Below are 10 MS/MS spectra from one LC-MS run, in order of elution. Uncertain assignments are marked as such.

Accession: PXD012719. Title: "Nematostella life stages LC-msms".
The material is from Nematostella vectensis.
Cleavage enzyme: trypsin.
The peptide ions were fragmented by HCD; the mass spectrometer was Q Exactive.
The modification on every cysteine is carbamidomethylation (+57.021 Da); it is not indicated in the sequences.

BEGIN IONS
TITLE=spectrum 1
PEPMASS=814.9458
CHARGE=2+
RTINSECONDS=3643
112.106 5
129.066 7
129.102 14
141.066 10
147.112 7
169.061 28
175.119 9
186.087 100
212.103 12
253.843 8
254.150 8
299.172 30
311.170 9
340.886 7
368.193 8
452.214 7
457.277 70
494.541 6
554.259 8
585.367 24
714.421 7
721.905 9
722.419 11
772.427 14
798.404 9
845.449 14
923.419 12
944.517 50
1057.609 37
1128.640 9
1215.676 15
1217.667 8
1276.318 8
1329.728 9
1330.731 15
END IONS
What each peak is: y1 +K 147.11, y4 +PNV 457.28, y5 +K 585.37, y6 +E 714.42, y7 +M 845.45, y8 +V 944.52, y9 +I 1057.61, y10 +A 1128.64, y11 +S 1215.68, y12 +N 1329.73, y13(2+) +L 721.91, b2 +GQ 186.09, b3 +L 299.17, y1-H2O 129.10, b2-NH3 169.06, b6-NH3 554.26, int(PN) 212.10, int(PNV) 311.17, y12 iso1 1330.73
Call: GQLNSAIVMEKPNVK isolated at M+1 (prob. 99%)
Modified residues: none
Monoisotopic mass: 1626.8763 Da
Bond coverage: 11 of 14
From protein: vesicle-fusing ATPase (NEMVEDRAFT_v1g245819, A7SK75)
Protein's organism: Nematostella vectensis

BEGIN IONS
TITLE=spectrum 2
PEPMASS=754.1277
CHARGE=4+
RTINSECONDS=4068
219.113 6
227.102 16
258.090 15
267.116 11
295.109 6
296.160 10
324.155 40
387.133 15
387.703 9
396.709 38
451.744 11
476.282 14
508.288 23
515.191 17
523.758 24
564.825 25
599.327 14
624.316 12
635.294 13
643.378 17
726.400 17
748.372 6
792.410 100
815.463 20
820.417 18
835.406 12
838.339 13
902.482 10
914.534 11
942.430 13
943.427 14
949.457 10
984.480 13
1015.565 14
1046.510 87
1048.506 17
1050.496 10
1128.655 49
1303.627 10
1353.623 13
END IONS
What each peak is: y4 476.28, y5(2+) +D 296.16, y7 +TQ 820.42, y8 +E 949.46, y9 +P 1046.51, y9(2+) 523.76, y16(2+) 942.43, b8 902.48, b8(2+) 451.74, b9 +I 1015.57, b9(2+) 508.29, b10 +L 1128.66, b10(2+) 564.83, b13(2+) +PPE 726.40, int(PE) 227.10, int(PC) 258.09, int(PPE) 324.16, int(EPC) 387.13, int(PCEQ) 515.19
Call: KVEHHASIILPPEPCEQPETQDLTSR isolated at M+2 (prob. 90%)
Modified residues: only the fixed ones
Monoisotopic mass: 3010.4818 Da
Bond coverage: 9 of 25
From protein: Thioredoxin domain-containing protein (NEMVEDRAFT_v1g89807, A7RQK5)
Protein's organism: Nematostella vectensis

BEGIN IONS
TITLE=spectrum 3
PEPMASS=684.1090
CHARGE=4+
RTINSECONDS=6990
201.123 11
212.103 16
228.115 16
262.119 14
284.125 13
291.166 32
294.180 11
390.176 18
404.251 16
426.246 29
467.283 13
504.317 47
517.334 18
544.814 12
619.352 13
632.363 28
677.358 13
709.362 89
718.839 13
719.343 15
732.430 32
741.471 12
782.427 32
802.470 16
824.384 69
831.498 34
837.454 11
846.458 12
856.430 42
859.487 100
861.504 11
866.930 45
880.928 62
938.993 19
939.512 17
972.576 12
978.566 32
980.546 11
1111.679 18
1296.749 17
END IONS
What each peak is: y3 +SGK 291.17, y4 +L 404.25, y5 +L 517.33, y6 +D 632.36, y8 +GL 802.47, y9 +G 859.49, y10 +I 972.58, y13 +PNI 1296.75, y17(2+) 938.99, b4 426.25, b7 +PAD 709.36, b8 +F 856.43, b12(2+) 718.84, b14(2+) +PN 824.38, b15(2+) +I 880.93, y16-NH3(2+) 837.45, int(LS) 201.12, int(PN) 212.10, int(PAD) 284.13, b12(2+) iso1 719.34
Call: RPTAPADFWEQHPNIIGGLDLLSGK isolated at M+1 (prob. 99%)
Modified residues: none
Monoisotopic mass: 2731.4082 Da
Bond coverage: 12 of 24
From protein: Transport and Golgi organization protein 2 homolog (NEMVEDRAFT_v1g243974, A7SAI6)
Protein's organism: Nematostella vectensis

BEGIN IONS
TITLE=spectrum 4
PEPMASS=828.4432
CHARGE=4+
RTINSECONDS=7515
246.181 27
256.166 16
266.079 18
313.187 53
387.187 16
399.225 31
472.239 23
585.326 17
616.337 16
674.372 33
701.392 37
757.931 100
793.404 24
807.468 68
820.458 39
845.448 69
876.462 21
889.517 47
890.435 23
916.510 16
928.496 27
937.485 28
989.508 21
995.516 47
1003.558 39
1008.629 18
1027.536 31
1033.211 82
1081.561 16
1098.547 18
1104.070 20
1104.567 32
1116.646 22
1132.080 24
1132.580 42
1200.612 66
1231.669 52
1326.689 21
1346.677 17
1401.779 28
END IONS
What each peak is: y2 +VK 246.18, y6 674.37, y9 +VTD 989.51, y12 +NDK 1346.68, y20(2+) 1081.56, y21(2+) +T 1132.08, y22(2+) +H 1200.61, y28(3+) 995.52, y29(3+) +L 1033.21, b6 585.33, y17-NH3(2+) 928.50, y21(2+) iso1 1132.58
Call: LVLSDGVLIHTSAMLATQLNDKVTDGEIEVK isolated at M+1 (prob. 85%)
Modified residues: none
Monoisotopic mass: 3308.7538 Da
Bond coverage: 10 of 30
From protein: Replication protein A subunit (NEMVEDRAFT_v1g171280, A7SJL0)
Protein's organism: Nematostella vectensis

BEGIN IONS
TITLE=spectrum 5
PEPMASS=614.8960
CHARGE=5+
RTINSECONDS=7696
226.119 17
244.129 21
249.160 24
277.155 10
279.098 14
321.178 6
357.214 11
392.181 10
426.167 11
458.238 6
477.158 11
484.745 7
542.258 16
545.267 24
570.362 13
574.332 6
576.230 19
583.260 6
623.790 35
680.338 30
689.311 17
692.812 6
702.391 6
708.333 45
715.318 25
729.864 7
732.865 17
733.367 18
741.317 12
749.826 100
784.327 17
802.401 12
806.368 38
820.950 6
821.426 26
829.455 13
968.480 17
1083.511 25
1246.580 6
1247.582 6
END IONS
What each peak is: y3 +SSK 321.18, y4 +H 458.24, y5 +S 545.27, y6 +Y 708.33, y7 +L 821.43, y8 +F 968.48, y8(2+) 484.75, y9 +D 1083.51, y9(2+) 542.26, y10 +Y 1246.58, y10(2+) 623.79, y11(2+) +I 680.34, y12(2+) +V 729.86, b2 +DK 244.13, b3 +I 357.21, b6 +END 715.32, b10(2+) 583.26, b13(2+) +FAD 749.83, b14(2+) +L 806.37, b2-H2O 226.12, b13-NH3(2+) 741.32, int(IY-CO) 249.16, int(IY) 277.16, int(YD) 279.10, int(IYD) 392.18, int(YDF) 426.17, y10 iso1 1247.58
Call: DKIENDPHDTFADLVIYDFLYSHSSK isolated at M+1 (prob. 99%)
Modified residues: none
Monoisotopic mass: 3068.4403 Da
Bond coverage: 15 of 25
From protein: Peptidase M16 C-terminal domain-containing protein (NEMVEDRAFT_v1g246739, A7SQB7)
Protein's organism: Nematostella vectensis

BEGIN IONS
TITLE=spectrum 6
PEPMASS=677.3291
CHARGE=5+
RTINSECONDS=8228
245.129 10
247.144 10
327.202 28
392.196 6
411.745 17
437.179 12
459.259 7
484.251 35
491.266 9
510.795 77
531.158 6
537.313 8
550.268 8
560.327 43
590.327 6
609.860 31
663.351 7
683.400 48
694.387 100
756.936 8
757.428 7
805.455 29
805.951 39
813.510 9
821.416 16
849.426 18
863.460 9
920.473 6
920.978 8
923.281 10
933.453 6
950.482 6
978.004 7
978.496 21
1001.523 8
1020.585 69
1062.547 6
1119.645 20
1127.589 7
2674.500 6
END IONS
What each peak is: y4 484.25, y6 +PL 694.39, y7(2+) +K 411.75, y9 +PT 1020.59, y9(2+) 510.80, y10 +V 1119.65, y10(2+) 560.33, y11(2+) +V 609.86, y12(2+) +F 683.40, y13(2+) +F 756.94, y14(2+) +P 805.46, y14(3+) 537.31, y16(2+) +DD 920.47, y17(2+) +D 978.00, b4 550.27, b5 +L 663.35, b6 +W 849.43, b7 +T 950.48, int(PF) 245.13, int(FV) 247.14, int(PTK) 327.20, int(PFF) 392.20, int(PFFV) 491.27, y14(2+) iso1 805.95, y16(2+) iso1 920.98
Call: LLYCLWTCMGQDDDPFFVVPTKPLPPDR isolated at M+2 (prob. 98%)
Modified residues: only the fixed ones
Monoisotopic mass: 3379.6080 Da
Bond coverage: 15 of 27

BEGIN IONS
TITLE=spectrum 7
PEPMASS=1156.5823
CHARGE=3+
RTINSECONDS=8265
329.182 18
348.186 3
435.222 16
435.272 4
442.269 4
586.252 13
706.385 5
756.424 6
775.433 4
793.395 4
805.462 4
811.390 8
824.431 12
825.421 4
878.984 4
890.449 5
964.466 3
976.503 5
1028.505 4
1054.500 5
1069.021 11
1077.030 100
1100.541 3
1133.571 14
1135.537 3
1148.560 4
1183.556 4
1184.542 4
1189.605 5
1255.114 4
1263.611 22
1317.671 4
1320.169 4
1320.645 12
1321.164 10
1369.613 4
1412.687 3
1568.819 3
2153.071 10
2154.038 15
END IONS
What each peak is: y3 +SNK 348.19, y4 +S 435.22, y7 +LNI 775.43, y8 +D 890.45, y11 +ALD 1189.61, y12 +Q 1317.67, y18(2+) 1028.51, y19 +P 2153.07, y19(2+) 1077.03, y20(2+) +L 1133.57, y22(2+) +EM 1263.61, y23(2+) +L 1320.17, y25(2+) +NA 1412.69, b3 +TLN 329.18, b4 +L 442.27, y10-H2O 1100.54, y22-NH3(2+) 1255.11, b8-NH3 811.39, b11-H2O 1183.56, b11-NH3 1184.54, int(PPEFD) 586.25
Call: TLNLSNNALEMLPPEFDHLQALDDLNISSNK isolated at M+1 (prob. 85%)
Modified residues: none
Monoisotopic mass: 3465.7086 Da
Bond coverage: 14 of 30
From protein: Leucine-rich repeat-containing protein 40 (NEMVEDRAFT_v1g159727, A7RKB1)
Protein's organism: Nematostella vectensis

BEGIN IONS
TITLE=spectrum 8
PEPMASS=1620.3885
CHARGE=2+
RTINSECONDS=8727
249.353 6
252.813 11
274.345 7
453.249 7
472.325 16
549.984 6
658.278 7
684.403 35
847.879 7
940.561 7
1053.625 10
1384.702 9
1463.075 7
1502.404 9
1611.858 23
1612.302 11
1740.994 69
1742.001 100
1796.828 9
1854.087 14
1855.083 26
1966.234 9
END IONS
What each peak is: y4 472.33, y6 +PD 684.40, y8 +QK 940.56, y9 +L 1053.63, y15 1740.99, y16 +I 1854.09, b13 1384.70, y15 iso1 1742.00, y16 iso1 1855.08
Call: GQVLSVSVEEENIIPYITNVLQKPDLALR isolated at M+2 (prob. 55%)

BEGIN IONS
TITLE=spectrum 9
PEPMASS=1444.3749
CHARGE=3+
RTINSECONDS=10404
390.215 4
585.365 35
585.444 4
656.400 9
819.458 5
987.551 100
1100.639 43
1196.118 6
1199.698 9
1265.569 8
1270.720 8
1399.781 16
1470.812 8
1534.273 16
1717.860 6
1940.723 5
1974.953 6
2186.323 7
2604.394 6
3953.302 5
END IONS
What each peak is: y5 585.37, y6 +A 656.40, y7 +Y 819.46, y9 +PA 987.55, y10 +I 1100.64, y11 +V 1199.70, y12 +A 1270.72, y13 +E 1399.78, y14 +A 1470.81, y16 +SC 1717.86, b12 1265.57
Call: GVGGIFFDDLEDPTEEKLFNFLESCAEAVIPAYAPIVEK isolated at M+1 (prob. 75%) / GVGGIFFDDLEDPTEEKLFN[Deamidated]FLESCAEAVIPAYAPIVEK (prob. 15%)
The extra dalton could be deamidation or an isotope peak.
From protein: coproporphyrinogen oxidase (NEMVEDRAFT_v1g229388, A7S4S5)
Protein's organism: Nematostella vectensis

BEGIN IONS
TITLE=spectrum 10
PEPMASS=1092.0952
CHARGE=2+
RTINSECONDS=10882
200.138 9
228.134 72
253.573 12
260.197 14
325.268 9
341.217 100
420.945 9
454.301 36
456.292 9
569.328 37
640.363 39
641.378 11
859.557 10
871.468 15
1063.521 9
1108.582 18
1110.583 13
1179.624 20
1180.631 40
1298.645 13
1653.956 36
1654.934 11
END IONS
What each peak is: no ion series assigned
Call: no reliable match